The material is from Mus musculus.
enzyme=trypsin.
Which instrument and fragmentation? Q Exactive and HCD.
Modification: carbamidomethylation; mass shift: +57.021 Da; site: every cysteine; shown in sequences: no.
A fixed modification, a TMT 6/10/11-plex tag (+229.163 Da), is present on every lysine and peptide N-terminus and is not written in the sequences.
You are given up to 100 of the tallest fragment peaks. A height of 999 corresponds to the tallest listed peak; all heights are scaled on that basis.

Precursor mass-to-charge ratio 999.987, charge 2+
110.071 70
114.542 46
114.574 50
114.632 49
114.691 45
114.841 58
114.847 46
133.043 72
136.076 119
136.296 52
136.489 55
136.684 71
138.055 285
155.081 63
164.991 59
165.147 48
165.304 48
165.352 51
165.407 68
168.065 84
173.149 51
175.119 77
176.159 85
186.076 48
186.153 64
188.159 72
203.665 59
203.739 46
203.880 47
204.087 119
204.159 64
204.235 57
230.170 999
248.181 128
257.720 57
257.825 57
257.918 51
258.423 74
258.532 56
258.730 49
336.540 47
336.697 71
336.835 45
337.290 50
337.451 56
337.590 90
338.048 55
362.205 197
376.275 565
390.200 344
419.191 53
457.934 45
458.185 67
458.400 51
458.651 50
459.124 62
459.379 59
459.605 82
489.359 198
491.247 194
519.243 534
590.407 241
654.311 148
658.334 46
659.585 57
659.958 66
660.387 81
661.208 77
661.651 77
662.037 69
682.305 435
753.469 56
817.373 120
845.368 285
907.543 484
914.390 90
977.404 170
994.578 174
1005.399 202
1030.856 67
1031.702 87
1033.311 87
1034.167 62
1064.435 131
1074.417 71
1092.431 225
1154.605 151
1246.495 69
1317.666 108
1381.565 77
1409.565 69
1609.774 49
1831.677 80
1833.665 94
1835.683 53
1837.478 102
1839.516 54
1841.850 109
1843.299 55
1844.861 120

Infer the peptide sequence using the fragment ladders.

The precursor has m/z 999.987 and charge 2+, which gives a neutral mass of 1997.959 Da.

The y ions, taken from the C-terminus, build up from water plus a proton (19.018):
y1 376.275: +357.257 = K(+229.16)
y2 489.359: +113.084 = L/I
y3 590.407: +101.048 = T
y4 753.469: +163.062 = Y
y6 907.543: +154.074 = a gap consistent with G + P
y7 994.578: +87.035 = S
y8 1154.605: +160.027 = C(+57.02)
y9 1317.666: +163.061 = Y
y11 1609.774: +292.108 = a gap consistent with E + Y
The last y ion falls 389.19 short of MH+, which corresponds to C(+57.02) with the terminal +229.16

For the b series, read from the N-terminus and start from a proton (1.007):
b1 390.200: +389.193 = C(+57.02) with the terminal +229.16
b2 519.243: +129.043 = E
b3 682.305: +163.062 = Y
b4 845.368: +163.063 = Y
b5 1005.399: +160.031 = C(+57.02)
b6 1092.431: +87.032 = S
b8 1246.495: +154.064 = a gap consistent with G + P
b9 1409.565: +163.070 = Y
MH+ less water exceeds the last b ion by 571.39, corresponding to a gap, not read here

Partial sequence: CEYYCS(154.064 Da)YTLK. Mass does not tell L from I, so L stands for either.

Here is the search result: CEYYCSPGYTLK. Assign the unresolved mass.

The gap of 154.064 is PG, calculated 154.074.
Whole peptide: calculated 1997.963 Da, measured 1997.959.

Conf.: firm, 99%
Matched peaks: cleaved tag (230.170); y1 (376.275); b2 (519.243); y6 (907.543); b3 (682.305); b1 (390.200); b4 (845.368); y3 (590.407); b6 (1092.431); b5 (1005.399); y2 (489.359); a1 (362.205); a2 (491.247); y7 (994.578); a5 (977.404); y8 (1154.605); a3 (654.311); a6 (1064.435); a4 (817.373); immonium Y (136.076); y9 (1317.666); a9 (1381.565); immonium C(cam) (133.043); b6-18 (1074.417); b9 (1409.565); b8 (1246.495); int PG (155.081); y4 (753.469); int PGYT (419.191); y11 (1609.774)